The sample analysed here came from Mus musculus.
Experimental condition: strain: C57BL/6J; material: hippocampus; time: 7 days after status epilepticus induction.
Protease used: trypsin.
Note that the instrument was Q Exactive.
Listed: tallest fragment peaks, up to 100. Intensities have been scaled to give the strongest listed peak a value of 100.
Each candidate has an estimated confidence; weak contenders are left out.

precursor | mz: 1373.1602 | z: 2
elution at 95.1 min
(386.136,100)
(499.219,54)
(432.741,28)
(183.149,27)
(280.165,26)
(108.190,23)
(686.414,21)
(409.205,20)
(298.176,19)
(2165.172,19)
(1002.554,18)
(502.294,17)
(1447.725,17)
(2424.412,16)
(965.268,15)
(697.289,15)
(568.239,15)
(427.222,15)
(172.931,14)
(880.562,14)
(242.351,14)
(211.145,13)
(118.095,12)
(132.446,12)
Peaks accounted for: y4 (502.294); y6 (686.414); y9 (1002.554); b3 (386.136); b4 (499.219); b5-H2O (568.239); b6-H2O (697.289); internal PL-CO (183.149); internal PL (211.145); internal PLS-H2O (280.165); internal PLS (298.176)
Rank 1: (+42.01)-MDPLSELQDDLTLDDTSQALNQLK (confidence 0.60); or other (confidence 0.40)
Neutral mass: 2744.306 Da